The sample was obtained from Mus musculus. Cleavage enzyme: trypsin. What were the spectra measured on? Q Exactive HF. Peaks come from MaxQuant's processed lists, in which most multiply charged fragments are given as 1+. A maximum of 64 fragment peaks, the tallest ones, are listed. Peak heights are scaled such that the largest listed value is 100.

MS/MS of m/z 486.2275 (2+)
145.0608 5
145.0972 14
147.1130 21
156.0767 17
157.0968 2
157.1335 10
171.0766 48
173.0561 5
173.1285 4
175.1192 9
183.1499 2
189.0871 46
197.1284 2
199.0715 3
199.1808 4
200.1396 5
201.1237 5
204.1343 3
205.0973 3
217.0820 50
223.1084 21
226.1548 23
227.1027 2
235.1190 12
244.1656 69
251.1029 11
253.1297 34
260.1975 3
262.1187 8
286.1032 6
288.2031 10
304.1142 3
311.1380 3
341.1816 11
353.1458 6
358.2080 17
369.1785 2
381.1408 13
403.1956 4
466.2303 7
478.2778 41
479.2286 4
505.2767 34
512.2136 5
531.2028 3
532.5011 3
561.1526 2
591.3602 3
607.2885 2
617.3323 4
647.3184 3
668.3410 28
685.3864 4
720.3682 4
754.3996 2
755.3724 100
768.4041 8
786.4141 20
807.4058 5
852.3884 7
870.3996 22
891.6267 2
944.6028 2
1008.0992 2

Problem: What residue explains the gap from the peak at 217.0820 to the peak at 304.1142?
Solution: The spacing comes out at 87.0322. That corresponds to serine (S), residue mass 87.0320.

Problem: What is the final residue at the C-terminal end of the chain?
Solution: K (lysine).

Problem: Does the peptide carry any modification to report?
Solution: No, none.

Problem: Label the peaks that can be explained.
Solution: 755.37 -> y6; 244.17 -> y2; 217.08 -> b2; 189.09 -> a2; 505.28 -> y4; 668.34 -> y5; 226.15 -> y2-H2O; 870.40 -> y7; 147.11 -> y1; 223.11 -> internal SY-CO; 358.21 -> y3; 341.18 -> y3-NH3; 251.10 -> internal SY; 262.12 -> internal FN; 852.39 -> y7-H2O; 286.10 -> b3-H2O; 512.21 -> internal SYFN; 199.07 -> b2-H2O; 304.11 -> b3; 311.14 -> internal YF

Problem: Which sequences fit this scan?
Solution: TDSYFNPK
Estimated probability: 99%
Other contenders: none

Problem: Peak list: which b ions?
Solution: b2 and b3.

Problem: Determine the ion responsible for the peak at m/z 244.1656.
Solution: The peak at m/z 244.1656 is y2: the last 2 residues (PK), charge 1+.

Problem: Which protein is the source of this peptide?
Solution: tRNA (guanine(27)-N(2))-dimethyltransferase (Trmt1l, A2RSY6), residues 245 to 252.

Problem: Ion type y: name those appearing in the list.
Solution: y1, y2, y3, y4, y5, y6 and y7.